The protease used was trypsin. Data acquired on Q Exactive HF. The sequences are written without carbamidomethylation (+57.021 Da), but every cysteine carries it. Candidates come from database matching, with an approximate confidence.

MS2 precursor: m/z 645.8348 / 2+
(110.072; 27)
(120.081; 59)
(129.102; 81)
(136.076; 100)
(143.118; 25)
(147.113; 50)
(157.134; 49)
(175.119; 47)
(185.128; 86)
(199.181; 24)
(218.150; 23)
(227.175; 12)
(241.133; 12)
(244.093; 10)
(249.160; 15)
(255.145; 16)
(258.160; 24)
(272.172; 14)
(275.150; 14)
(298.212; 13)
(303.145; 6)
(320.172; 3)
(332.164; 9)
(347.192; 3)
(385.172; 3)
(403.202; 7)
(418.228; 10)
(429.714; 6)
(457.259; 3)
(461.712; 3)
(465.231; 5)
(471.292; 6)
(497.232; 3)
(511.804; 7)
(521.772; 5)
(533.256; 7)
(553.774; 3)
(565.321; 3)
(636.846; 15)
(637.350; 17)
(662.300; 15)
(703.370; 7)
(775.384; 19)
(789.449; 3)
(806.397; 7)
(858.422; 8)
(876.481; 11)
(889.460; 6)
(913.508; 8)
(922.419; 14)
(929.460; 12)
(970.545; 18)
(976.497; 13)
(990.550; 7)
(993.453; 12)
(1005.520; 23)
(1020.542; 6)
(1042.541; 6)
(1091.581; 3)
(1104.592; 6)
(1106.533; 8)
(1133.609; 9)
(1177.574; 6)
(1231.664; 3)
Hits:
* IALAM[Oxidation]IEDAEAK, confident
Molecular formula: C55H95N13O20S | Mass error: +1.0 ppm | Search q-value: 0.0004 | Measured neutral mass: 1289.655 Da | Residues the ladder does not order: none
Fragment annotation: 129.102 is y1-H2O; 147.113 is y1; 157.134 is a2; 185.128 is b2; 218.150 is y2; 298.212 is b3; 332.164 is int(LAM[Oxidation]); 347.192 is y3; 403.202 is int(ALAM[Oxidation]); 418.228 is y4; 429.714 is y8-CH4SO 2+; 461.712 is y8 2+; 465.231 is y9-CH4SO 2+; 497.232 is y9 2+; 521.772 is y10-CH4SO 2+; 533.256 is y5; 553.774 is y10 2+; 662.300 is y6; 775.384 is y7; 858.422 is y8-CH4SO; 922.419 is y8; 929.460 is y9-CH4SO; 993.453 is y9; 1042.541 is y10-CH4SO; 1106.533 is y10; 1177.574 is y11